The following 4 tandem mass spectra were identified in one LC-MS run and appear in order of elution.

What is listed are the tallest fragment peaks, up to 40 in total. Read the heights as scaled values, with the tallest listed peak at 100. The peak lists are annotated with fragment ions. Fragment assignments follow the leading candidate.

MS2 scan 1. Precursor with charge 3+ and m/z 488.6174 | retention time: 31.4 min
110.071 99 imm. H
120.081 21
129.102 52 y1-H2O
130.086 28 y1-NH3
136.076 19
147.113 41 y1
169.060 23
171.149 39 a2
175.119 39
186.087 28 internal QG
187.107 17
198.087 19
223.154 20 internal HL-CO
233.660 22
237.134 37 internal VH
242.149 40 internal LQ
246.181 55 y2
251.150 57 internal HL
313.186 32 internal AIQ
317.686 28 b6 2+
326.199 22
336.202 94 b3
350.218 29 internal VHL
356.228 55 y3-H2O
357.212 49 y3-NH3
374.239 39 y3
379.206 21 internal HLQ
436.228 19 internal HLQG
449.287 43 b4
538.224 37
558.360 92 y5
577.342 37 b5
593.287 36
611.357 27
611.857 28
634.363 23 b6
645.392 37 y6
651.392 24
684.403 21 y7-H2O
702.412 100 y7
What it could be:
#1 VVHLQGQGSAIQVK (good, 90%)
Modifications: none
Molecular formula: C64H110N20O19
Calculated monoisotopic mass: 1462.8256 Da
Explained intensity: 78%
Taxon: Homo sapiens
Measured neutral mass: 1462.830 Da

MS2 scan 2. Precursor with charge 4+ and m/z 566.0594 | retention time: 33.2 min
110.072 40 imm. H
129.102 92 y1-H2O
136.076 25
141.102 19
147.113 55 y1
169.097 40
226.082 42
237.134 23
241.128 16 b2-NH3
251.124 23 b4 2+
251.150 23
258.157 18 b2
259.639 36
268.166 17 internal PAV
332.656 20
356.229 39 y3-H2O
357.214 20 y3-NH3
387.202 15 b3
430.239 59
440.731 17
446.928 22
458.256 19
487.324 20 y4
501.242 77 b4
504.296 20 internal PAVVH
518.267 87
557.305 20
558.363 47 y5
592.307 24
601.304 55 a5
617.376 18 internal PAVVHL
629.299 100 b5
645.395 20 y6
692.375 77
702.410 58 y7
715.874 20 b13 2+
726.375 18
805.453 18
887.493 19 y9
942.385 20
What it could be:
#1 TRENQPAVVHLQGQGSAIQVK with an M+1 precursor (good, 90%)
Modifications: none
Molecular formula: C96H162N32O31
Calculated monoisotopic mass: 2259.2084 Da
Explained intensity: 56%
Taxon: Homo sapiens
Measured neutral mass: 2260.208 Da (M+1 peak)

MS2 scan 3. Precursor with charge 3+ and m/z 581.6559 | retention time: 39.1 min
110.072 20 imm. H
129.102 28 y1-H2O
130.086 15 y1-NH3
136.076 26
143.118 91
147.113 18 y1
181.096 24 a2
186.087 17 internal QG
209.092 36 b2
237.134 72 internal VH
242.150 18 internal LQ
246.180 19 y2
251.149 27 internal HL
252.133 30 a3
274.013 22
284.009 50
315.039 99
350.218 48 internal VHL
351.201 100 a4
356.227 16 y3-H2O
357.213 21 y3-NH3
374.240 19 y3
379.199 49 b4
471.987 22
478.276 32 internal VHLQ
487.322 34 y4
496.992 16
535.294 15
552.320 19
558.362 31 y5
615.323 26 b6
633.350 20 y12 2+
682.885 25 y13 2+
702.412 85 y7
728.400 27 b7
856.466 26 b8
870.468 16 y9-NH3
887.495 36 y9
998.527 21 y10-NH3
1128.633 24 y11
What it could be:
#1 (pyro)-QPAVVHLQGQGSAIQVK (firm, 99%)
Modifications: cyclisation to pyroglutamate on the N-terminus
Molecular formula: C77H127N23O23
Calculated monoisotopic mass: 1741.9475 Da
Explained intensity: 73%
Taxon: Homo sapiens
Measured neutral mass: 1741.946 Da

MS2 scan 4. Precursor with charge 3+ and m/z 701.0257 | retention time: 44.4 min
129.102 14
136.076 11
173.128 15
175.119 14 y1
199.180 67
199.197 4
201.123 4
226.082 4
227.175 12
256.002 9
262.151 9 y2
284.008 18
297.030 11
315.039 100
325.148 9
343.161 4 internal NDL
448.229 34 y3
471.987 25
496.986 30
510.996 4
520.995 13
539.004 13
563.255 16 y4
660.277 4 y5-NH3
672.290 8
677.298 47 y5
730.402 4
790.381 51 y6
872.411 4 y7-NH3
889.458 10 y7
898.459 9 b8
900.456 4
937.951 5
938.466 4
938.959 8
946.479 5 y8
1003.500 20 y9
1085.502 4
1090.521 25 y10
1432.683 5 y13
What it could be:
#1 (ac)-SAIQVKNDLSGGVLNDWSR (firm, 98%)
Modifications: acetylation on the N-terminus
Molecular formula: C90H145N27O31
Calculated monoisotopic mass: 2100.0600 Da
Explained intensity: 39%
Taxon: Homo sapiens
Measured neutral mass: 2100.055 Da

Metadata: The sample derives from Homo sapiens. MS2 fragmentation method: HCD.